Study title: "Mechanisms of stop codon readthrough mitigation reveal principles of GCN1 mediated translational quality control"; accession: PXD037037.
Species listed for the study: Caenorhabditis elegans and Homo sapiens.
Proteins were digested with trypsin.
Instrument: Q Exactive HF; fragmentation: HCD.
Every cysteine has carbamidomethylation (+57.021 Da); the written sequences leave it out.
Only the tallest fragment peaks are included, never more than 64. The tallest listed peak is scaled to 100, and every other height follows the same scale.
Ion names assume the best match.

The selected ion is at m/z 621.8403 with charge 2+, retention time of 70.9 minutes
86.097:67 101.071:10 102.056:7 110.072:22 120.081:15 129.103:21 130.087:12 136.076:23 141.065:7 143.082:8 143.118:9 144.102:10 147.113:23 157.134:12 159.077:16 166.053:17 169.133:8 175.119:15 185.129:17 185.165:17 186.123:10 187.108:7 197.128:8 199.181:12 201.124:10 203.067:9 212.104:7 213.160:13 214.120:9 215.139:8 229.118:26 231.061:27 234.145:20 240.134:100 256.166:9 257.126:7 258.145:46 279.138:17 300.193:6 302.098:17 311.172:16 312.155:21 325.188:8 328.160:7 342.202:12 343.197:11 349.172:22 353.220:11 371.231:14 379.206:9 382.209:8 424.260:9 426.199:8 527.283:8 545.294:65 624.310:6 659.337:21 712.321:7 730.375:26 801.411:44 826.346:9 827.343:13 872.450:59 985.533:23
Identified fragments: 147.113 y1 +K, 234.145 y2 +S, 349.172 y3 +D, 545.294 y5 +PV, 659.337 y6 +N, 730.375 y7 +A, 801.411 y8 +A, 872.450 y9 +A, 985.533 y10 +L, 159.077 b2 +AS, 258.145 b3 +V, 371.231 b4 +L, 129.103 y1-H2O, 130.087 y1-NH3, 527.283 y5-H2O, 141.065 b2-H2O, 240.134 b3-H2O, 353.220 b4-H2O, 424.260 b5-H2O, 143.082 int AA, 157.134 int LA-CO, 169.133 int PV-CO, 185.129 int LA, 185.165 int VL-CO, 187.108 int SV, 197.128 int PV, 203.067 int DS, 212.104 int NP, 213.160 int VL, 214.120 int AAA, 256.166 int LAA, 257.126 int AAN, 300.193 int SVL, 311.172 int NPV, 312.155 int PVD, 328.160 int AAAN, 382.209 int ANPV, 426.199 int NPVD, 86.097 Imm-L/I
Rank 1: ASVLAAANPVDSK
Probability: 0.99
Modifications: none | Molecular formula: C53H91N15O19 | Mass error: +3.6 ppm | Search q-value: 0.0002 | Residues whose order the peaks leave open: A1-S2, P9-V10